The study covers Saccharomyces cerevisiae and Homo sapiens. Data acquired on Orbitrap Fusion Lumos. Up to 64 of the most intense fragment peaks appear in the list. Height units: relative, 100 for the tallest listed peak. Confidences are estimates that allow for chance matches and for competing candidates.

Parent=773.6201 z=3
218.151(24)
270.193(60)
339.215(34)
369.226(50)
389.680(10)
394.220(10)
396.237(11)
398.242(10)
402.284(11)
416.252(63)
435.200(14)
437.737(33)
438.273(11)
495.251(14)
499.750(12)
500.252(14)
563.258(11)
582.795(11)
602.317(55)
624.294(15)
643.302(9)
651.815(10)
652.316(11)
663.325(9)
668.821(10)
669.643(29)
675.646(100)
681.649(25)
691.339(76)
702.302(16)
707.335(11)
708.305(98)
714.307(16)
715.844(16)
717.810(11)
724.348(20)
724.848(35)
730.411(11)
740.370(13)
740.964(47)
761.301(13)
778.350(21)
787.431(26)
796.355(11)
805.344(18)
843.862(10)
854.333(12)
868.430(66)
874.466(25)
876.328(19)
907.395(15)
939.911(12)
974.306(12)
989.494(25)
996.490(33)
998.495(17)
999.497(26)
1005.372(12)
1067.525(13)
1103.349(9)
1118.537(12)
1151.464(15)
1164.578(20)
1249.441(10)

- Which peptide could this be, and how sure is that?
  RLS(ph)GS(ph)S(ph)EDEEDSGKGEPTAK
Assignment confidence: secure
Runners-up: n/a

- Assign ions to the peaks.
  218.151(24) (y2)
270.193(60) (b2)
339.215(34) (b3-H3PO4)
369.226(50) (n/a)
389.680(10) (n/a)
394.220(10) (y8^2+)
396.237(11) (b4-H3PO4)
398.242(10) (y4-H2O)
402.284(11) (n/a)
416.252(63) (y4)
435.200(14) (n/a)
437.737(33) (y9^2+)
438.273(11) (n/a)
495.251(14) (y10^2+)
499.750(12) (n/a)
500.252(14) (n/a)
563.258(11) (n/a)
582.795(11) (n/a)
602.317(55) (y6)
624.294(15) (y12^2+)
643.302(9) (n/a)
651.815(10) (n/a)
652.316(11) (n/a)
663.325(9) (n/a)
668.821(10) (n/a)
669.643(29) (n/a)
675.646(100) (n/a)
681.649(25) (n/a)
691.339(76) (n/a)
702.302(16) (n/a)
707.335(11) (n/a)
708.305(98) (n/a)
714.307(16) (n/a)
715.844(16) (n/a)
717.810(11) (n/a)
724.348(20) (n/a)
724.848(35) (n/a)
730.411(11) (y7)
740.370(13) (n/a)
740.964(47) (parent-H3PO4^3+)
761.301(13) (n/a)
778.350(21) (n/a)
787.431(26) (y8)
796.355(11) (n/a)
805.344(18) (n/a)
843.862(10) (n/a)
854.333(12) (n/a)
868.430(66) (n/a)
874.466(25) (y9)
876.328(19) (n/a)
907.395(15) (n/a)
939.911(12) (n/a)
974.306(12) (b8-H3PO4)
989.494(25) (y10)
996.490(33) (n/a)
998.495(17) (n/a)
999.497(26) (n/a)
1005.372(12) (n/a)
1067.525(13) (n/a)
1103.349(9) (b9-H3PO4)
1118.537(12) (y11)
1151.464(15) (n/a)
1164.578(20) (n/a)
1249.441(10) (n/a)

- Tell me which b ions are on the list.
  b2.

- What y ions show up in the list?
  y2, y4, y6, y7, y8, y9, y10, y11 and y12.

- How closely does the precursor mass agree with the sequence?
  Using the theoretical m/z of 773.6203, one obtains an error of -0.2 ppm.

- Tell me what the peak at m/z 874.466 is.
  Identity of m/z 874.466: y9 - the last 9 residues (SGKGEPTAK), charge 1+.